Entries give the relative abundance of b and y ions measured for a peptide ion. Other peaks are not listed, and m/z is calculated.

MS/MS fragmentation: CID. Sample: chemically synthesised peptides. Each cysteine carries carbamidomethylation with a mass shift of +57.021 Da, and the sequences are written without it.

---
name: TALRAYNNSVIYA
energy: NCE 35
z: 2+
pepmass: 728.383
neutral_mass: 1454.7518
moz: [253.118, 366.202, 442.277, 465.271, 496.251, 513.314, 545.786, 552.303, 585.799, 602.328, 642.341, 666.346, 676.378, 677.859, 683.859, 780.389, 790.421, 904.464, 943.452, 991.496, 1014.489, 1090.564, 1203.648]
RelativeIntensity: [0.25, 0.13, 0.03, 0.02, 0.03, 0.02, 0.23, 0.03, 0.03, 0.92, 0.07, 0.12, 0.23, 0.02, 0.99, 0.03, 0.05, 0.06, 0.02, 0.07, 0.02, 0.63, 1.00]
annotation: ["y2", "y3", "b4", "y4", "b9 2+", "b5", "b10 2+", "y5", "y10 2+", "b11 2+", "y11 2+", "y6", "b6", "y12 2+", "b12 2+", "y7", "b7", "b8", "y8", "b9", "y9", "b10", "b11"]

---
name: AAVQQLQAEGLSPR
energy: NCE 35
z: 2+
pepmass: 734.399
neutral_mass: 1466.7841
moz: [242.150, 272.172, 359.204, 370.208, 472.288, 498.267, 529.309, 549.799, 611.351, 613.828, 658.352, 663.362, 698.881, 729.389, 739.410, 810.447, 857.448, 939.489, 970.532, 996.511, 1098.590, 1109.595, 1196.627, 1226.649]
RelativeIntensity: [0.03, 0.34, 1.00, 0.06, 0.12, 0.11, 0.78, 0.01, 0.31, 0.33, 0.40, 0.14, 0.01, 0.09, 0.04, 0.21, 0.63, 0.41, 0.40, 0.12, 0.28, 0.97, 0.49, 0.07]
annotation: ["b3", "y2", "y3", "b4", "y4", "b5", "y5", "y10 2+", "b6", "y11 2+", "y6", "y12 2+", "y13 2+", "y7", "b7", "b8", "y8", "b9", "y9", "b10", "y10", "b11", "b12", "y11"]

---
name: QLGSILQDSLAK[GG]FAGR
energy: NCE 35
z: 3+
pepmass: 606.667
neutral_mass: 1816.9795
moz: [175.119, 225.627, 232.140, 242.150, 303.178, 346.696, 382.214, 438.756, 450.246, 482.272, 499.287, 539.786, 612.372, 660.357, 684.878, 692.384, 716.899, 740.430, 758.412, 760.415, 763.421, 788.926, 793.930, 822.441, 845.468, 855.457, 876.505, 942.489, 963.537, 1055.573, 1078.564, 1126.610]
RelativeIntensity: [0.02, 0.05, 0.24, 0.05, 0.25, 0.28, 0.38, 0.12, 0.70, 0.47, 0.04, 0.20, 0.02, 1.00, 0.01, 0.30, 0.41, 0.04, 0.02, 0.08, 0.37, 0.57, 0.02, 0.03, 0.02, 0.02, 0.06, 0.01, 0.04, 0.02, 0.05, 0.03]
annotation: ["y1", "y4 2+", "y2", "b2", "y3", "y5 2+", "y6 2+", "y7 2+", "y4", "y8 2+", "b5", "y9 2+", "b6", "y11 2+", "b12 2+", "y5", "y12 2+", "b7", "b13 2+", "y13 2+", "y6", "y14 2+", "b14 2+", "b15 2+", "y15 2+", "b8", "y7", "b9", "y8", "b10", "y9", "b11"]

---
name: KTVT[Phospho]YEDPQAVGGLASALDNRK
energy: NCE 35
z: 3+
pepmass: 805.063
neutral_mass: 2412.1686
moz: [230.150, 266.646, 303.214, 323.188, 329.218, 337.151, 358.706, 401.673, 402.222, 417.257, 437.741, 459.186, 494.283, 507.713, 510.232, 522.793, 532.284, 551.304, 571.742, 600.838, 607.260, 636.357, 645.368, 656.795, 673.296, 685.305, 700.386, 713.816, 716.405, 748.913, 770.358, 805.877, 849.393, 870.947, 874.474, 884.911, 917.365, 941.453, 952.479, 987.558, 998.967, 1014.418, 1042.986, 1044.580, 1092.520, 1101.601, 1134.039, 1142.477, 1200.670, 1213.514, 1271.707, 1312.582, 1369.604, 1426.625, 1496.818]
RelativeIntensity: [0.01, 0.01, 0.02, 0.03, 0.05, 0.02, 0.04, 0.02, 0.04, 0.36, 0.05, 0.04, 0.06, 0.03, 0.04, 0.18, 0.17, 0.11, 0.07, 0.12, 0.20, 0.15, 0.16, 0.12, 0.14, 0.09, 0.11, 0.13, 0.20, 1.00, 0.11, 0.01, 0.03, 0.30, 0.28, 0.04, 0.38, 0.09, 0.64, 0.08, 0.04, 0.03, 0.11, 0.21, 0.09, 0.29, 0.16, 0.20, 0.05, 0.05, 0.04, 0.06, 0.01, 0.02, 0.03]
annotation: ["b2", "y4 2+", "y2", "y5 2+", "b3", "b5 2+", "y6 2+", "b6 2+", "y7 2+", "y3", "y8 2+", "b7 2+", "y9 2+", "b8 2+", "b4", "y10 2+", "y4", "y11 2+", "b9 2+", "y12 2+", "b10 2+", "y13 2+", "y5", "b11 2+", "b5", "b12 2+", "y14 2+", "b13 2+", "y6", "y15 2+", "b14 2+", "b15 2+", "b16 2+", "y17 2+", "y8", "b17 2+", "b7", "b18 2+", "y18 2+", "y9", "b19 2+", "b8", "y19 2+", "y10", "y20 2+", "y11", "b21 2+", "b9", "y12", "b10", "y13", "b11", "b12", "b13", "y15"]

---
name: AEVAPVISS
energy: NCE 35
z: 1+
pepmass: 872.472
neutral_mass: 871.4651
moz: [300.155, 306.166, 371.193, 468.245, 502.287, 567.314, 573.324, 672.393, 680.398, 767.430]
RelativeIntensity: [0.02, 0.02, 0.04, 0.04, 0.75, 0.25, 0.20, 0.06, 1.00, 0.51]
annotation: ["b3", "y3", "b4", "b5", "y5", "b6", "y6", "y7", "b7", "b8"]

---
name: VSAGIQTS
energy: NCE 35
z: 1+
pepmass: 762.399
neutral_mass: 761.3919
moz: [315.166, 335.156, 428.250, 448.240, 505.262, 556.309, 576.299, 657.357, 663.331]
RelativeIntensity: [0.06, 0.41, 0.39, 0.04, 0.19, 1.00, 0.57, 0.89, 0.09]
annotation: ["b4", "y3", "b5", "y4", "y5", "b6", "y6", "b7", "y7"]

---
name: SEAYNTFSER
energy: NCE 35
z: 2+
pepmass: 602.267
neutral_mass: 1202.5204
moz: [175.119, 217.082, 288.119, 304.162, 377.180, 391.194, 451.182, 458.712, 494.230, 538.262, 565.225, 639.310, 666.273, 753.353, 813.341, 900.373, 916.416, 987.453, 1029.416]
RelativeIntensity: [0.06, 0.46, 0.51, 0.07, 0.04, 0.47, 0.23, 0.03, 0.33, 0.65, 0.22, 0.50, 0.07, 0.84, 0.07, 0.03, 0.54, 1.00, 0.08]
annotation: ["y1", "b2", "b3", "y2", "y6 2+", "y3", "b4", "y7 2+", "y8 2+", "y4", "b5", "y5", "b6", "y6", "b7", "b8", "y7", "y8", "b9"]

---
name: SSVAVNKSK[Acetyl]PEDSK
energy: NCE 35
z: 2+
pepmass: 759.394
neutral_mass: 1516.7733
moz: [234.145, 274.140, 345.177, 349.172, 387.211, 416.706, 444.245, 472.264, 478.214, 537.775, 558.288, 575.267, 585.312, 587.309, 622.828, 642.825, 672.362, 686.383, 745.373, 943.521, 960.500, 1040.573, 1074.543, 1169.616, 1173.611, 1244.648, 1284.643, 1343.717, 1371.675]
RelativeIntensity: [0.24, 0.07, 0.19, 0.15, 0.07, 0.02, 0.04, 0.02, 0.06, 0.04, 0.09, 1.00, 0.08, 0.04, 0.40, 0.02, 0.21, 0.11, 0.04, 0.29, 0.27, 0.04, 0.76, 0.20, 0.24, 0.17, 0.84, 0.02, 0.05]
annotation: ["y2", "b3", "b4", "y3", "b8 2+", "y7 2+", "b5", "b9 2+", "y4", "y9 2+", "b6", "y5", "b11 2+", "y10 2+", "y11 2+", "b12 2+", "y12 2+", "b7", "y6", "b9", "y8", "b10", "y9", "b11", "y10", "y11", "b12", "y12", "b13"]

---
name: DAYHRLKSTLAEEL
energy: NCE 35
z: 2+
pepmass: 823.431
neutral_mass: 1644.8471
moz: [261.145, 390.187, 442.741, 461.224, 486.257, 487.194, 502.287, 574.308, 580.338, 593.322, 628.841, 643.295, 648.867, 675.356, 693.362, 730.399, 756.379, 757.884, 762.388, 765.917, 884.474, 890.483, 971.506, 1003.567, 1072.553, 1159.668, 1185.637, 1256.675, 1296.727, 1385.717]
RelativeIntensity: [0.01, 0.02, 0.05, 0.03, 0.02, 0.05, 0.05, 0.05, 0.02, 0.17, 0.27, 0.17, 0.16, 0.10, 0.73, 0.13, 0.22, 1.00, 0.10, 0.57, 0.55, 0.08, 0.04, 0.07, 0.06, 0.08, 0.19, 0.12, 0.04, 0.02]
annotation: ["y2", "y3", "b7 2+", "y4", "b8 2+", "b4", "y9 2+", "y5", "y10 2+", "b10 2+", "b11 2+", "b5", "y11 2+", "y6", "b12 2+", "y12 2+", "b6", "b13 2+", "y7", "y13 2+", "b7", "y8", "b8", "y9", "b9", "y10", "b10", "b11", "y11", "b12"]

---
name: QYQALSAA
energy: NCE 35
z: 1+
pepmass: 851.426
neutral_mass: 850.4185
moz: [292.129, 420.188, 432.245, 491.225, 560.304, 604.309, 691.341, 762.378]
RelativeIntensity: [0.03, 0.06, 0.02, 0.08, 0.11, 0.37, 0.36, 1.00]
annotation: ["b2", "b3", "y5", "b4", "y6", "b5", "b6", "b7"]

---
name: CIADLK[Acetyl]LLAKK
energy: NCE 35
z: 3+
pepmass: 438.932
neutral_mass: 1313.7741
moz: [147.113, 274.122, 275.208, 286.710, 345.159, 346.245, 372.191, 428.733, 459.329, 460.186, 485.818, 521.337, 572.413, 573.270, 577.879, 584.842, 743.376]
RelativeIntensity: [0.03, 0.08, 0.02, 0.02, 0.02, 0.03, 0.05, 0.37, 0.06, 0.10, 0.07, 1.00, 0.08, 0.06, 0.05, 0.03, 0.03]
annotation: ["y1", "b2", "y2", "y5 2+", "b3", "y3", "b6 2+", "b7 2+", "y4", "b4", "y8 2+", "y9 2+", "y5", "b5", "y10 2+", "b10 2+", "b6"]

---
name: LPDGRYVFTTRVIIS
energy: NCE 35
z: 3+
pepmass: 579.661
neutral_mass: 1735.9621
moz: [219.134, 344.721, 401.216, 468.779, 474.751, 518.313, 525.274, 539.294, 653.849, 688.435, 703.383, 706.406, 759.925, 763.920, 789.483, 801.425, 812.446, 816.467, 936.551, 948.494]
RelativeIntensity: [0.04, 0.02, 0.05, 0.01, 0.04, 0.02, 0.02, 0.01, 0.03, 0.04, 0.21, 0.06, 1.00, 0.28, 0.06, 0.03, 0.34, 0.36, 0.04, 0.01]
annotation: ["y2", "y6 2+", "b7 2+", "y8 2+", "b8 2+", "y9 2+", "b9 2+", "b5", "b11 2+", "y6", "b12 2+", "y12 2+", "b13 2+", "y13 2+", "y7", "b7", "y14 2+", "b14 2+", "y8", "b8"]

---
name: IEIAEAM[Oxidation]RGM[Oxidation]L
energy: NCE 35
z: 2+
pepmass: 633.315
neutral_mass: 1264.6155
moz: [243.134, 279.137, 336.159, 355.670, 356.218, 420.191, 427.255, 455.710, 492.260, 494.250, 512.252, 556.298, 567.768, 576.773, 639.295, 710.332, 774.370, 839.375, 910.412, 930.471, 987.493, 1023.496, 1134.528, 1152.539]
RelativeIntensity: [0.27, 0.08, 0.04, 0.02, 0.14, 0.03, 0.12, 0.04, 0.17, 0.15, 0.43, 0.13, 1.00, 0.27, 0.08, 0.35, 0.10, 0.48, 0.49, 0.13, 0.18, 0.32, 0.03, 0.02]
annotation: ["b2", "y2", "y3", "y6 2+", "b3", "y7 2+", "b4", "y8 2+", "y4", "b9 2+", "y9 2+", "b5", "b10 2+", "y10 2+", "y5", "y6", "b7", "y7", "y8", "b8", "b9", "y9", "b10", "y10"]

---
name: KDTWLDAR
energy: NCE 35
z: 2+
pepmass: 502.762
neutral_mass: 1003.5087
moz: [175.119, 244.129, 246.156, 345.177, 361.183, 415.706, 438.714, 474.267, 531.256, 644.340, 660.346, 759.367, 761.394, 876.421]
RelativeIntensity: [0.04, 0.05, 1.00, 0.02, 0.05, 0.01, 0.03, 0.16, 0.01, 0.02, 0.08, 0.80, 0.20, 0.29]
annotation: ["y1", "b2", "y2", "b3", "y3", "b7 2+", "y7 2+", "y4", "b4", "b5", "y5", "b6", "y6", "y7"]